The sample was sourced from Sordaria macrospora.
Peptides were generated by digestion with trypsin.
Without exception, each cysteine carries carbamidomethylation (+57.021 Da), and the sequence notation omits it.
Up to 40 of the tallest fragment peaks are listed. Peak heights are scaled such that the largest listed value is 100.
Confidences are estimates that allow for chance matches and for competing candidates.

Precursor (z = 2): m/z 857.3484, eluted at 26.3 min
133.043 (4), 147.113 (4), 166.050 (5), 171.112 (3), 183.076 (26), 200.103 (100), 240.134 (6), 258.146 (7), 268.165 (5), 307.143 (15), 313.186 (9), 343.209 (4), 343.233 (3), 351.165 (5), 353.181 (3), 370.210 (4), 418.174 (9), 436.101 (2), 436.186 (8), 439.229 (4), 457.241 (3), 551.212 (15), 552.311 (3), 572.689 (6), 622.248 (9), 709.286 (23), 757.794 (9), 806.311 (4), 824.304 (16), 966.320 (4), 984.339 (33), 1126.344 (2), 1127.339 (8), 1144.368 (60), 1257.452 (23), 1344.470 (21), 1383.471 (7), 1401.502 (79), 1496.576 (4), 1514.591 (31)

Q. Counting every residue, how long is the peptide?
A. It contains 15 residues.

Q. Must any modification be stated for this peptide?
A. Negative.

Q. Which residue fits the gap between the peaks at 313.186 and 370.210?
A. The gap comes to 57.024. The residue that fits is glycine (G), residue mass 57.021.

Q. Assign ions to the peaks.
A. y1 147.113, y2 307.143, y3 436.186, y4 551.212, y5 622.248, y6 709.286, y7 824.304, y8 984.339, y9 1144.368, y9(2+) 572.689, y10 1257.452, y11 1344.470, y12 1401.502, y13 1514.591, y13(2+) 757.794, b2 200.103, b3 313.186, b4 370.210, b5 457.241, y3-H2O 418.174, y8-H2O 966.320, y9-H2O 1126.344, y9-NH3 1127.339, y13-H2O 1496.576, b2-NH3 183.076, b4-NH3 353.181, b5-H2O 439.229, b6-H2O 552.311, int IG 171.112, int IGS-H2O 240.134, int IGS 258.146, imm(C(cam)) 133.043

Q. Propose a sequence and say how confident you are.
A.
  AQIGSLCCDSADECK 99%

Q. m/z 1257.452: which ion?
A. The signal at m/z 1257.452 is annotated y10: the last 10 residues (LCCDSADECK), charge 1+.